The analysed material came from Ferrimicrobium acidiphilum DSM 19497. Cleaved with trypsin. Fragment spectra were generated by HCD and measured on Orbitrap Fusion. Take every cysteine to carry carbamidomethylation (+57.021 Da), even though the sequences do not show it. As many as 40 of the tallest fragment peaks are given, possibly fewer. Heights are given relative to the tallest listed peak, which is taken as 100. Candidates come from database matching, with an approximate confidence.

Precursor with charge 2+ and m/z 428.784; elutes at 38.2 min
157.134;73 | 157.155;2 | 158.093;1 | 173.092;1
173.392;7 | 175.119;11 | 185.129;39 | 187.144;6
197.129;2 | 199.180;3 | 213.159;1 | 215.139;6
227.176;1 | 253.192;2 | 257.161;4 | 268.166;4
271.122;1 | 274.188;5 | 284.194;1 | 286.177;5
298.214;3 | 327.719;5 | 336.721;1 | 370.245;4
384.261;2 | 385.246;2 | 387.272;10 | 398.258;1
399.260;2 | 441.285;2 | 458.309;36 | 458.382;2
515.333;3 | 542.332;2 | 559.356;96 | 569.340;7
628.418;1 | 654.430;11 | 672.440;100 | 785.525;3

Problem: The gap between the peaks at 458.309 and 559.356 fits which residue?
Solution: The observed gap, 101.047, agrees with the residue mass of threonine (T), 101.048.

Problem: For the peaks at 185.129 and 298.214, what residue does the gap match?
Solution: They sit 113.085 apart, and that matches leucine or isoleucine (L/I) (residue mass 113.084).

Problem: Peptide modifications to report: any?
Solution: None.

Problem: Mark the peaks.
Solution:
mz,ion
672.440,y6
559.356,y5
157.134,a2
185.129,b2
458.309,y4
654.430,y6-H2O
175.119,y1
387.272,y3
187.144,int. LT-CO
215.139,int. LT
286.177,int. LTA
327.719,y6-H2O++
274.188,y2
268.166,int. LTA-H2O
257.161,y2-NH3
370.245,y3-NH3
199.180,int. LL-CO
298.214,b3
785.525,y7
384.261,y7-H2O++
399.260,b4
441.285,y4-NH3
197.129,int. LT-H2O
385.246,int. TALV
542.332,y5-NH3
213.159,int. LV
158.093,y1-NH3
173.092,int. TA
227.176,int. LL
336.721,y6++

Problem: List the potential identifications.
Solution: {"ALLTALVR": "99%"}

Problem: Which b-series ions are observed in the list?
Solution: b2, b3 and b4.

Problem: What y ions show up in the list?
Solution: y1, y2, y3, y4, y5, y6 and y7.

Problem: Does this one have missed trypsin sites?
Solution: No.

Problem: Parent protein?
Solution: Protein-glutamine gamma-glutamyltransferase-like C-terminal domain-containing protein (FEAC_03260, A0A0D8FY98), residues 40 to 47.